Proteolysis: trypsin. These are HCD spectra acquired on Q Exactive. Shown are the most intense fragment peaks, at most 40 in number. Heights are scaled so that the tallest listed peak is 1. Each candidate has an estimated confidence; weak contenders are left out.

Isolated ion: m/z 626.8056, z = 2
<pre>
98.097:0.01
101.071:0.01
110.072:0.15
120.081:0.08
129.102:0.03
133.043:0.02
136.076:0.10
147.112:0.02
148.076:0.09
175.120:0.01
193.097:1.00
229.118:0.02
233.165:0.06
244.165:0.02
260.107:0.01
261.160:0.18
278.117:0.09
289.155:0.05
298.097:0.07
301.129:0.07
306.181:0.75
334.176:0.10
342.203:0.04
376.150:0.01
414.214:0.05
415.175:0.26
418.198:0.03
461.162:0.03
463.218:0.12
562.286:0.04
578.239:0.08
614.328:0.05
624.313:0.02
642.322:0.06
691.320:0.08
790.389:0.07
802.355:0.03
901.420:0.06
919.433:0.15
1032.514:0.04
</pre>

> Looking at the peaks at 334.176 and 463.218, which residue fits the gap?
The interval measures 129.042 and matches glutamate (E), residue mass 129.043.

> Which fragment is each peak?
y2 = 278.117, y3 = 415.175, y4 = 578.239, y5 = 691.320, y6 = 790.389, y7 = 919.433, y8 = 1032.514, b2 = 334.176, b3 = 463.218, b4 = 562.286, y2-H2O = 260.107, y7-H2O = 901.420, a1 = 193.097, a2 = 306.181, int EV = 229.118, int HC[Carbamidomethyl] = 298.097, int YH = 301.129, int IEV = 342.203, int LYH = 414.214, int YHC[Carbamidomethyl] = 461.162, imm(H) = 110.072, imm(C(cam)) = 133.043, imm(Y) = 136.076

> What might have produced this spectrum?
[Carbamidomethyl]-YIEVLYHC[Carbamidomethyl]V
Match probability: 85%